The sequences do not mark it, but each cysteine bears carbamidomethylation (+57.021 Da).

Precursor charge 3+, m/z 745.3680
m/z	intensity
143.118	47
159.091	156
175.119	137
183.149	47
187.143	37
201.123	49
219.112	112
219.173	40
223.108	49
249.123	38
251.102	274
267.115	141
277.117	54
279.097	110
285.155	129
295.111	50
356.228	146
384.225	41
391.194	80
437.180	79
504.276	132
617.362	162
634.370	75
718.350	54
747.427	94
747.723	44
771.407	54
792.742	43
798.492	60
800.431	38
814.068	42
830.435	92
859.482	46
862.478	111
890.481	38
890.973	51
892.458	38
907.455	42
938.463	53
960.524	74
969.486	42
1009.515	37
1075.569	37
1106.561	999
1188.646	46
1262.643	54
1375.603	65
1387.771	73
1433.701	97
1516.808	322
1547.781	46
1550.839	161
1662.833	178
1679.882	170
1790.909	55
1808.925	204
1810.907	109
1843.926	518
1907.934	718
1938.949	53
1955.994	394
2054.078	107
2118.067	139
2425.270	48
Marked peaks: y1 (175.12), a2 (251.10), b2 (279.10), y3 (391.19), y4 (504.28), y5 (617.36), y7 (859.48), y8 (960.52), y16-H2O^2 (969.49), y9 (1075.57), y10 (1188.65), b11 (1375.60), y12 (1387.77), y13 (1550.84), y14 (1679.88), y15-H2O (1790.91), y15 (1808.93), y16-NH3 (1938.95), y16 (1955.99)
Top candidate: DYFEEYGK[Methyl]IDTIEIITDR
Match probability: 85%
Molecular formula: C101H152N22O35 | Calculated monoisotopic mass: 2233.0790 Da | Mass error: +1.4 ppm | Intensity explained: 30% | Backbone bonds with an ion: 13 of 17 | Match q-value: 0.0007 | Precursor neutral mass: 2233.082 Da

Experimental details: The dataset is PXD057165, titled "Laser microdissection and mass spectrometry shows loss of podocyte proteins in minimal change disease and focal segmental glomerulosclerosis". Organism of origin: Homo sapiens. Sample details: material: kidney glomeruli (laser-microdissected, FFPE biopsy); clinical group: membranous nephropathy. Enzyme: trypsin. The instrument in this experiment was Q Exactive.